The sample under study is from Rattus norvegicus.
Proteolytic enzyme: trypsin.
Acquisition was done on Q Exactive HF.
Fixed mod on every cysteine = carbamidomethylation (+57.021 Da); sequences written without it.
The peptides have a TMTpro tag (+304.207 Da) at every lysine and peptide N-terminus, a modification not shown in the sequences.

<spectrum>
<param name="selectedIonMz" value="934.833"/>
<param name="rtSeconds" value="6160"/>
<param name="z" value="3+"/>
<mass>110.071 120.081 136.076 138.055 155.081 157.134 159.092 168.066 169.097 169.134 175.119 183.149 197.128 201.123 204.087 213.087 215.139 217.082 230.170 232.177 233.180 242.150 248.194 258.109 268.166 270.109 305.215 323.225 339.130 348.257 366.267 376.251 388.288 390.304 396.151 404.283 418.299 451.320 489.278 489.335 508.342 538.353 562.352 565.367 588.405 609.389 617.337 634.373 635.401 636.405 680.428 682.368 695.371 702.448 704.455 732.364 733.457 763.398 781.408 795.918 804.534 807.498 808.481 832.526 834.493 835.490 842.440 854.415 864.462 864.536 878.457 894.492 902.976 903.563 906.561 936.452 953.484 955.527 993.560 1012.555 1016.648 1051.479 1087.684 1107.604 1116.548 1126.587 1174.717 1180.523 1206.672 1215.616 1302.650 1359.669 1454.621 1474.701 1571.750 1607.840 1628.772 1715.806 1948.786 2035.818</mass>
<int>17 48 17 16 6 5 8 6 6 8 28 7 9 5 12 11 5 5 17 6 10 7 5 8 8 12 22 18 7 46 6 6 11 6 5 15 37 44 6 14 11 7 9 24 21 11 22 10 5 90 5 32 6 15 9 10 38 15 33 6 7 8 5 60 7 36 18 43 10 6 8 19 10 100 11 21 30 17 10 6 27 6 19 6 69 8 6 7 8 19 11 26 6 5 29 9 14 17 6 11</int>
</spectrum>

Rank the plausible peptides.
  LFAPVALASGPDGSVYVGDFNFVR, probability 99%

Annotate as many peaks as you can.
- 903.563: b6
- 636.405: b3
- 1116.548: y9
- 832.526: b5
- 120.081: imm(F)
- 854.415: y7
- 733.457: b4
- 418.299: b1
- 682.368: y5
- 953.484: y8
- 1571.750: y14
- 175.119: y1
- 1016.648: b7
- 1359.669: y12
- 565.367: b2
- 305.215: whole tag
- 936.452: y8-NH3
- 1087.684: b8
- 1215.616: y10
- 1715.806: y16
- 136.076: imm(Y)
- 1628.772: y15
- 270.109: int(GPD)
- 213.087: int(PD)
- 1302.650: y11
- 197.128: int(PV)
- 268.166: int(APV)
- 169.134: int(PV-CO)
- 804.534: a5
- 1174.717: b9
- 155.081: int(GP)
- 390.304: a1
- 169.097: int(AP)
- 1474.701: y13

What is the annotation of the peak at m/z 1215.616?
m/z 1215.616 is y10: the last 10 residues (VYVGDFNFVR), charge 1+.

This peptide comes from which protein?
Teneurin transmembrane protein 1 (Tenm1, A0ABK0LR19), residues 1193 to 1216; it is shared, with other genes numbering 1.

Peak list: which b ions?
b1, b2, b3, b4, b5, b6, b7, b8 and b9.

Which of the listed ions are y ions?
y1, y5, y7, y8, y9, y10, y11, y12, y13, y14, y15 and y16.